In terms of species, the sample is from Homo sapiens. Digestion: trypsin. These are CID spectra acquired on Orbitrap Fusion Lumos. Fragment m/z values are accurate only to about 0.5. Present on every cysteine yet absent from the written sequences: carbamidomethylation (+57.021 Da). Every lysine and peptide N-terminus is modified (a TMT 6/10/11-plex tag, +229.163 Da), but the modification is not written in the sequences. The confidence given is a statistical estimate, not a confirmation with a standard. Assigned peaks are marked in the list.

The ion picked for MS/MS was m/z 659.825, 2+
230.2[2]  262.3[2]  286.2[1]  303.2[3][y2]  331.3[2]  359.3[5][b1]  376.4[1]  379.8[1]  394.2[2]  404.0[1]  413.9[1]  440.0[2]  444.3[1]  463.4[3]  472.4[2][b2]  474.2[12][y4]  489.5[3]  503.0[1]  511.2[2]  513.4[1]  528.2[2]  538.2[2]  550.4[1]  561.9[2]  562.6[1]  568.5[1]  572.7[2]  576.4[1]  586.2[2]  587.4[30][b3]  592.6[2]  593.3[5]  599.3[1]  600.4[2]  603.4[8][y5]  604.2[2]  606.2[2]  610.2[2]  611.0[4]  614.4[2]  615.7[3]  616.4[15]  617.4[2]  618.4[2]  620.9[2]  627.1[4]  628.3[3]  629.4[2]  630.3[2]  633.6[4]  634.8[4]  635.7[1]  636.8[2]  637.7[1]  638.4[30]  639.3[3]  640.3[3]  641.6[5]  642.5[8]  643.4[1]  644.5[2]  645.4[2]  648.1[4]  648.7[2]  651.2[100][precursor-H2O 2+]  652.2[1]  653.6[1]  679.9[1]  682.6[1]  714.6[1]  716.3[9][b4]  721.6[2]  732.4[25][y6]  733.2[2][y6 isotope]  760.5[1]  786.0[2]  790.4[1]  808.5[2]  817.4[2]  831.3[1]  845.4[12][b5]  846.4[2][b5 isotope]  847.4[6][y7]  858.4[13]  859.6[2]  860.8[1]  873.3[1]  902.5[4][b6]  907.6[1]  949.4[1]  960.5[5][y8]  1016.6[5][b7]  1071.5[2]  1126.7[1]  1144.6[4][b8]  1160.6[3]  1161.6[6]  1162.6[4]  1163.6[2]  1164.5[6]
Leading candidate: ELDEEGNQR
P(correct): 0.99
Could also be: none in contention
Modifications: only the fixed ones | Molecular formula: C50[13C]4H88N15[15N]O22 | Explained intensity: 50% | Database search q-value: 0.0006 | Protein match: Rho-associated protein kinase 1 (ROCK1, Q13464) | Residues: 466-474 | Protein's organism: Homo sapiens